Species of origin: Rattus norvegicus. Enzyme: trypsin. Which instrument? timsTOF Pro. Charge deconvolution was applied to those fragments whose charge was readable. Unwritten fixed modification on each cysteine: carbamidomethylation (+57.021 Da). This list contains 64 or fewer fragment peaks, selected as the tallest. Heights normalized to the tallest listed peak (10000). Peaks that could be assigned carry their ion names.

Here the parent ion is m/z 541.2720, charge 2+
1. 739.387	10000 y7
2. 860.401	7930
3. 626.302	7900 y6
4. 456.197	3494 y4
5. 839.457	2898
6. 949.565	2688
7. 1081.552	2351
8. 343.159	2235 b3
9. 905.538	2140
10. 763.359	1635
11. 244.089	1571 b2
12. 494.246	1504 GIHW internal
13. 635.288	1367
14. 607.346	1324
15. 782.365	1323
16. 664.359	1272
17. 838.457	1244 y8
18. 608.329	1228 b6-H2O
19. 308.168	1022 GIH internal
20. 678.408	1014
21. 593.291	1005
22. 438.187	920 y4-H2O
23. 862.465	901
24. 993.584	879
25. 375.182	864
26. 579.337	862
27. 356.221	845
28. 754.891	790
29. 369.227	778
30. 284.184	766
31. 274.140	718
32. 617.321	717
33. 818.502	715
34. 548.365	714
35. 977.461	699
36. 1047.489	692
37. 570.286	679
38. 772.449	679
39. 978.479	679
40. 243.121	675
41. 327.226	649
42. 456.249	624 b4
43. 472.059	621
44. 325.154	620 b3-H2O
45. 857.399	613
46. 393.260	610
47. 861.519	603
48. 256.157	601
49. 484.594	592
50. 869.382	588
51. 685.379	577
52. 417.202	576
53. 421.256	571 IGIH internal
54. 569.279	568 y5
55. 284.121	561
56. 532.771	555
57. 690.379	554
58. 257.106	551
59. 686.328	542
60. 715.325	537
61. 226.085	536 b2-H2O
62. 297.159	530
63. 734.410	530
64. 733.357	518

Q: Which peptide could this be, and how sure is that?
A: NEVIGIHWGG
Confidence: 99%
Runners-up: none in contention

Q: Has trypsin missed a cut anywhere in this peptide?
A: Count: 0.